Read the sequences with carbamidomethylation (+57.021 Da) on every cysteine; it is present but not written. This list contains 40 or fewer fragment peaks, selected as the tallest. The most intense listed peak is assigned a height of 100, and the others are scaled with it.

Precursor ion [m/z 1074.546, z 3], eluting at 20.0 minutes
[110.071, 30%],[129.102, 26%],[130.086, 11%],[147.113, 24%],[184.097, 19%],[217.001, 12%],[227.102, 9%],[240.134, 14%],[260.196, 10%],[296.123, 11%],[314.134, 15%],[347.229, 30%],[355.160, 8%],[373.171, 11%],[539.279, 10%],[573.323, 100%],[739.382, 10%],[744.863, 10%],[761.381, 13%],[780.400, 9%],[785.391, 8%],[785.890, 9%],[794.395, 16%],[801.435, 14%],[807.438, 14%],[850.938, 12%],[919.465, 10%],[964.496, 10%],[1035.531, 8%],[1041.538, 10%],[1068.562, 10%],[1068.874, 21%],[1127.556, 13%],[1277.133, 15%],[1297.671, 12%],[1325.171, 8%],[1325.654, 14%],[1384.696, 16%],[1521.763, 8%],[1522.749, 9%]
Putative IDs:
- EKDLALHQTGHNSGVIHSGIYYK(succ)PESLK (confidence 99%)
Modifications: succinylation on K23
Formula: C143H221N39O46
Calculated monoisotopic mass: 3220.6153 Da
Matched intensity: 80%
Order not shown by the fragments: E1-D3, L4-H7, Q8-G14, G19-I20, P24-E25
Peak annotations:
110.071  imm H
129.102  y1-H2O
130.086  y1-NH3
147.113  y1
227.102  int. PE
240.134  b2-H2O
260.196  y2
296.123  int. PES-H2O
314.134  int. PES
347.229  y3
355.160  b3-H2O
373.171  b3
539.279  b5-H2O
573.323  y5
744.863  b14++
761.381  y12++
785.391  b15-H2O++
785.890  b15-H2O++ isotope
794.395  b15++
801.435  y6
807.438  b7
850.938  b16++
919.465  b17++
964.496  y7
1068.874  prec-NH3+++
1127.556  y8
1297.671  y10
1384.696  y11
1521.763  y12

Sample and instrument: The sample originates from Mus musculus. Peptides were generated by digestion with trypsin. Data were collected with HCD fragmentation on Q Exactive HF.